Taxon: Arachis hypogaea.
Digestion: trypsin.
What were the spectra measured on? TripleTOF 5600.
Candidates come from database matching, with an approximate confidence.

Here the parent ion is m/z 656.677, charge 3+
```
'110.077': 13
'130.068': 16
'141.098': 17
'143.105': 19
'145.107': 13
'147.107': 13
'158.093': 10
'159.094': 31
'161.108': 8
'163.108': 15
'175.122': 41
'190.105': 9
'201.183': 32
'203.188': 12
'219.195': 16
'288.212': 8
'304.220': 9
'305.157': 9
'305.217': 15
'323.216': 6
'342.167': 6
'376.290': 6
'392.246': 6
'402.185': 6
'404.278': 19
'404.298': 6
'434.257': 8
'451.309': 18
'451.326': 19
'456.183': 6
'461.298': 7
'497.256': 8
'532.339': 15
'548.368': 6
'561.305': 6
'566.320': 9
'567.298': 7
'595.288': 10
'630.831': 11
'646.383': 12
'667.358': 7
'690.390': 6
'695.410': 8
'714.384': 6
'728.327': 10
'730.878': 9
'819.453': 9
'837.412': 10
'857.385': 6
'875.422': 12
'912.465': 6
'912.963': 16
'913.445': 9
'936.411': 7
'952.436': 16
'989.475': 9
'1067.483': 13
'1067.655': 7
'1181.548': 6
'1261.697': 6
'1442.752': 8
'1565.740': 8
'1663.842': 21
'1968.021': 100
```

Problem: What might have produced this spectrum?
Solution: [+304.2054]-VQNVRDDELSWFR (prob. 0.99)

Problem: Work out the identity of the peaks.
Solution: 175.122 = y1; 595.288 = y4; 837.412 = y6; 952.436 = y7; 1067.483 = y8; 404.278 = b1; 532.339 = b2; 646.383 = b3; 630.831 = b8^2+; 730.878 = b10^2+; 158.093 = y1-NH3; 305.157 = y2-NH3; 1442.752 = b10-H2O; 376.290 = a1; 1968.021 = prec; 159.094 = immonium W